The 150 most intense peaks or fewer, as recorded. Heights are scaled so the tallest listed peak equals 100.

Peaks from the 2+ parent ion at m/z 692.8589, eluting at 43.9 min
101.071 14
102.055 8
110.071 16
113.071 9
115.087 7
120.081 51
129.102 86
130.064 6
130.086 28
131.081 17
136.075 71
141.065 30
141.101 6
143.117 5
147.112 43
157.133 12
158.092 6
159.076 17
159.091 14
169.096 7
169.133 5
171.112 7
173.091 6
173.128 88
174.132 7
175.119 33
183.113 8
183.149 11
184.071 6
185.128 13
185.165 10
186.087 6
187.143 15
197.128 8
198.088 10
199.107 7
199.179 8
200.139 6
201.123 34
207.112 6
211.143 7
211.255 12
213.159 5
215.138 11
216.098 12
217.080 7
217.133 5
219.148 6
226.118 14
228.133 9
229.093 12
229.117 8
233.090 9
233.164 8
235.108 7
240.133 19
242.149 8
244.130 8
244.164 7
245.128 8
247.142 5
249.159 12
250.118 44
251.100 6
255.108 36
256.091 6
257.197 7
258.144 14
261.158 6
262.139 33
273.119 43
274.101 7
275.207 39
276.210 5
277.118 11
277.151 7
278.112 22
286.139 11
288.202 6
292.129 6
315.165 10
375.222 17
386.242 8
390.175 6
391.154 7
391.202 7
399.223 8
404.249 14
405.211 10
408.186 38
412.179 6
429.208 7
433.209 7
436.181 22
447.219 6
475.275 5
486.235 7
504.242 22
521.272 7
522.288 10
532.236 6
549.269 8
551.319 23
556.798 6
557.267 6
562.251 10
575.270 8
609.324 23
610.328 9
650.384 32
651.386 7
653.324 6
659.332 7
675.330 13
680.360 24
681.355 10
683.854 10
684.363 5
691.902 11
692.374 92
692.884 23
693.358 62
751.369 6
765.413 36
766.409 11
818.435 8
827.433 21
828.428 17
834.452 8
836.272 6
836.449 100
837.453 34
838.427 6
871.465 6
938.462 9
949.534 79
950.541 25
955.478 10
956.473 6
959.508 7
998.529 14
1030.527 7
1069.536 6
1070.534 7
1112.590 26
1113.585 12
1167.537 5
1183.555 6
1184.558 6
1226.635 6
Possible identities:
1) SLNDKFASFIDK (very high, 99%)
Error: -0.1 ppm; Matched intensity: 22%; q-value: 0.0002; Observed mass: 1383.703 Da
Peak assignments: y1 +K (147.112), y2 +D (262.139), y3 +I (375.222), y4 +F (522.288), y5 +S (609.324), y6 +A (680.360), y7 +F (827.433), b2 +SL (201.123), b3 +N (315.165), y1-H2O (129.102), y1-NH3 (130.086), y2-H2O (244.130), y7-H2O(2+) (405.211), b2-H2O (183.113), b4-H2O (412.179), a2 (173.128), parent-H2O(2+) (683.854), F immonium (120.081), a2 isotope (174.132), y5 isotope (610.328)

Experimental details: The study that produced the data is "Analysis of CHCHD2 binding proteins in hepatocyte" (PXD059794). This sample is of Mus musculus origin. The sample: material: primary hepatocytes; genotype: overexpression of human CHCHD2 (adenovirus); extract: co-immunoprecipitation eluate. Proteolysis: trypsin. Acquisition instrument: Q Exactive HF.